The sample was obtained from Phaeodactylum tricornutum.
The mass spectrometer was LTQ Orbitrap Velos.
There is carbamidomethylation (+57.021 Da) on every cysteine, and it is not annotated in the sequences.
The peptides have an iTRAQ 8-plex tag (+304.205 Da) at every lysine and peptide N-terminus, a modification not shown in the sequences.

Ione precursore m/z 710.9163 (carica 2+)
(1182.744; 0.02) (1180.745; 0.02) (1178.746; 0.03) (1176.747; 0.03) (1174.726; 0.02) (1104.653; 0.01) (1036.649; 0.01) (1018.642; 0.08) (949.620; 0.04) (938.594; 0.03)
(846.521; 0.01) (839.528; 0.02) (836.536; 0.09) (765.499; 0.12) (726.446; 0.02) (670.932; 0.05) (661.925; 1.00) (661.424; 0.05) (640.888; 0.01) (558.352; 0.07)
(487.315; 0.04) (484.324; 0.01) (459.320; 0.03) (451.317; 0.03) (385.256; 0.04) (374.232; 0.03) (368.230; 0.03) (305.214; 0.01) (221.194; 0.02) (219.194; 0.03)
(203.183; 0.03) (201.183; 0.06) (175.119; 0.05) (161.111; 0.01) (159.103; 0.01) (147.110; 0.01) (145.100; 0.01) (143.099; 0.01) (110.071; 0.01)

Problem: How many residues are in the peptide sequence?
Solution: Its length is 10 residues.

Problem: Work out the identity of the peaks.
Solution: 175.119 is y1, 385.256 is y3, 484.324 is y4, 765.499 is y7, 836.536 is y8, 949.620 is y9, 368.230 is y3-NH3, 487.315 is b2-H3PO4, 558.352 is b3-H3PO4, 726.446 is b5-H3PO4, 839.528 is b6-H3PO4, 938.594 is b7-H3PO4, 661.925 is p-H3PO4²⁺, 305.214 is intact tag

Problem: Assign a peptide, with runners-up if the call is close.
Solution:
  S[Phospho]IAPAIVPLR (confident, 99%)

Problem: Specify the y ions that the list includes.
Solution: y1, y3, y4, y7, y8 and y9.